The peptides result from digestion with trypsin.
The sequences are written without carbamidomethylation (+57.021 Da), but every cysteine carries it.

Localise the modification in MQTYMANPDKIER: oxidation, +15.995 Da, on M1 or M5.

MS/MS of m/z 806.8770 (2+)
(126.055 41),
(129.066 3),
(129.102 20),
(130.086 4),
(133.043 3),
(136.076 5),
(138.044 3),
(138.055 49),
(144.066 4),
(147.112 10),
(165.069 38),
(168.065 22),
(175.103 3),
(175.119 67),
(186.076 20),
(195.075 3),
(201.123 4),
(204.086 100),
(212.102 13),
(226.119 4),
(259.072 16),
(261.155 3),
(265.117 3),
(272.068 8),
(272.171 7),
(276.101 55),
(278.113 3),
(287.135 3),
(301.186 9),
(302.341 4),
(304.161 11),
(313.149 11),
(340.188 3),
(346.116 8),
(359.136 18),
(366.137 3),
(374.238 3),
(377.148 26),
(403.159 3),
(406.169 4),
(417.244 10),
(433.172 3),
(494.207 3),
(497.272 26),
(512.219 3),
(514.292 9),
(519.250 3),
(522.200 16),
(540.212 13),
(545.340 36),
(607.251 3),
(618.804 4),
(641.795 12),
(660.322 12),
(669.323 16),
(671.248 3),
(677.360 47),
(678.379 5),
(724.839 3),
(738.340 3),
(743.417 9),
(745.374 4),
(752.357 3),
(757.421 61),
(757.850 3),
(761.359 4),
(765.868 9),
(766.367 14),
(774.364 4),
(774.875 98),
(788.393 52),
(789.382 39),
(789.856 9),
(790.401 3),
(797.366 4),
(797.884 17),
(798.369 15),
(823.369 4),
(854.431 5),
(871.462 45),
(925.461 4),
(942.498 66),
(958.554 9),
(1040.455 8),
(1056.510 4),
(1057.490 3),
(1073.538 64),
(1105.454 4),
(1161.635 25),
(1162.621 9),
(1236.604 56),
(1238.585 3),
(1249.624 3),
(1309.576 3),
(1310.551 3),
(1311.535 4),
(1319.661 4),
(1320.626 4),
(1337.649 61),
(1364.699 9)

Looking at y(9) at 1073.538, y(10) at 1236.604 and y(11) at 1337.649, the match is with M1, not with M5. The location is M1: M(ox)QTYMANPDKIER.

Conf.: 99%
Identified fragments: 774.875 [parent-CH4SO++] | 175.119 [y(1)] | 942.498 [y(8)] | 1073.538 [y(9)] | 757.421 [y(6)] | 1337.649 [y(11)] | 1236.604 [y(10)] | 276.101 [b(2)] | 871.462 [y(7)] | 545.340 [y(4)] | 377.148 [b(3)] | 359.136 [b(3)-H2O] | 669.323 [y(11)++] | 259.072 [b(2)-NH3] | 522.200 [b(4)-H2O] | 798.369 [parent-NH3++] | 212.102 [b(2)-CH4SO] | 540.212 [b(4)] | 660.322 [y(11)-H2O++] | 304.161 [y(2)] | 313.149 [b(3)-CH4SO] | 417.244 [y(3)] | 136.076 [imm. Y] | 854.431 [y(7)-NH3] | 1056.510 [y(9)-NH3] | 618.804 [y(10)++] | 1320.626 [y(11)-NH3] | 287.135 [y(2)-NH3] | 724.839 [y(12)-NH3++] | 607.251 [b(5)-CH4SO] | 265.117 [internal TY] | 671.248 [b(5)] | 512.219 [a(4)]